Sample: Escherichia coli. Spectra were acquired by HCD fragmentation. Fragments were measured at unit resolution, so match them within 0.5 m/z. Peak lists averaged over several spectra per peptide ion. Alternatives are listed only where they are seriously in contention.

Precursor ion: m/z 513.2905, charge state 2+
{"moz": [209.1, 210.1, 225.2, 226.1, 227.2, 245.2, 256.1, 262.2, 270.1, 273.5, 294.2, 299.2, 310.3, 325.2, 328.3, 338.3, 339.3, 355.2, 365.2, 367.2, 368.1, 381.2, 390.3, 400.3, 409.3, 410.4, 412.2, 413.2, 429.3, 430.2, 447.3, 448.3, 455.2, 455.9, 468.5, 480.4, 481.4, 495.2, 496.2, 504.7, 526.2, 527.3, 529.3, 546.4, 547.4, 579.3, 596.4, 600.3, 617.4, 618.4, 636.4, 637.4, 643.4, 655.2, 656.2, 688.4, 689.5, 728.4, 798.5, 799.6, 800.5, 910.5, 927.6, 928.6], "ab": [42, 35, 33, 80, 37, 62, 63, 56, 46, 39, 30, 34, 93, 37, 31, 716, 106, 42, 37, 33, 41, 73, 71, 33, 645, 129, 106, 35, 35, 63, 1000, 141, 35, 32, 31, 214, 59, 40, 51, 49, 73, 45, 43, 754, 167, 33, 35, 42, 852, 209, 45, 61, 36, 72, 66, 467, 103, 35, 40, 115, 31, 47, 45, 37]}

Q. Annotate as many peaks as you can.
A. 262.2 = y2+ +SR, 390.3 = y3+ +Q, 447.3 = y4+ +G, 546.4 = y5+ +V, 617.4 = y6+ +A, 688.4 = y7+ +A, 225.2 = b2+ +Q(pyro)L, 338.3 = b3+ +L, 409.3 = b4+ +A, 480.4 = b5+ +A, 579.3 = b6+ +V, 636.4 = b7+ +G, 245.2 = y2-NH3+, 429.3 = y4-H2O+, 529.3 = y5-NH3+, 310.3 = a3+, 410.4 = b4+ M+1, 448.3 = y4+ M+1, 481.4 = b5+ M+1, 547.4 = y5+ M+1, 618.4 = y6+ M+1, 689.5 = y7+ M+1

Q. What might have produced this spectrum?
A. Q(pyro)LLAAVGQSR - confident